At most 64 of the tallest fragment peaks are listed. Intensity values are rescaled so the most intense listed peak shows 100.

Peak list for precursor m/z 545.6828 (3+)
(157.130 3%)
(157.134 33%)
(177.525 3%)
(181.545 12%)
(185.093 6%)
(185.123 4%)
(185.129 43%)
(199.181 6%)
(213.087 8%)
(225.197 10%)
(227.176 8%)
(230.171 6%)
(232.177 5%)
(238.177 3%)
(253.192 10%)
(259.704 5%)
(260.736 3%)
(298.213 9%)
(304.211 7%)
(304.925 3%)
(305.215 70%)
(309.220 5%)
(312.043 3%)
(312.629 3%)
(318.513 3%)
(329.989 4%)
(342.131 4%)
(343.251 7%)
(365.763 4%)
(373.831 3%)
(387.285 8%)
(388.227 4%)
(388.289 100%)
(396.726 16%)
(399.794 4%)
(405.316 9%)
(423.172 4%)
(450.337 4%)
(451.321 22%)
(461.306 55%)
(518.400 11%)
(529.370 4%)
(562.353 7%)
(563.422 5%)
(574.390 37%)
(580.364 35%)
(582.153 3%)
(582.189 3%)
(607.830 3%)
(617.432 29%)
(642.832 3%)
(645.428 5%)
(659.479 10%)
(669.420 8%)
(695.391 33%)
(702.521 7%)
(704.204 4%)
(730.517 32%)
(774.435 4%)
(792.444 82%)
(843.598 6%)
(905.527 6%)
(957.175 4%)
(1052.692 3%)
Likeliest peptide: LAIK[TMTpro]LPDEK[TMTpro], very strong
Mods: a TMTpro tag on K4 and a TMTpro tag on K9 | Formula: C63[13C]14H133N13[15N]4O20 | Theoretical neutral mass: 1634.0264 Da | Mass error: +0.1 ppm | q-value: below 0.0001 | Protein: ATP-dependent 6-phosphofructokinase, platelet type (Pfkp, Q9WUA3) | Residues: 396-404 | Neutral mass: 1634.027 Da | Order not shown by the fragments: L1-A2
Annotation: 792.444 (y4) | 305.215 (whole tag) | 185.129 (b2) | 580.364 (y2) | 695.391 (y3) | 157.134 (a2) | 730.517 (b4) | 617.432 (int(AIK[TMTpro])) | 451.321 (y1) | 396.726 (y4²⁺) | 659.479 (int(IK[TMTpro]L)) | 298.213 (b3) | 669.420 (y6²⁺) | 702.521 (a4) | 562.353 (y2-H2O) | 905.527 (y5) | 843.598 (b5) | 774.435 (y4-H2O) | 365.763 (b4²⁺) | 342.131 (int(PDE))

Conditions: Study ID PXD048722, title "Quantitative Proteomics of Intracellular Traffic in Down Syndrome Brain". Derived from Mus musculus. Conditions of this sample: strain: Ts65Dn x B6C3F1 offspring; material: cerebral cortex synaptic fraction; extract: Triton-insoluble synaptic fraction. enzyme=trypsin. The peptides were measured on Orbitrap Fusion.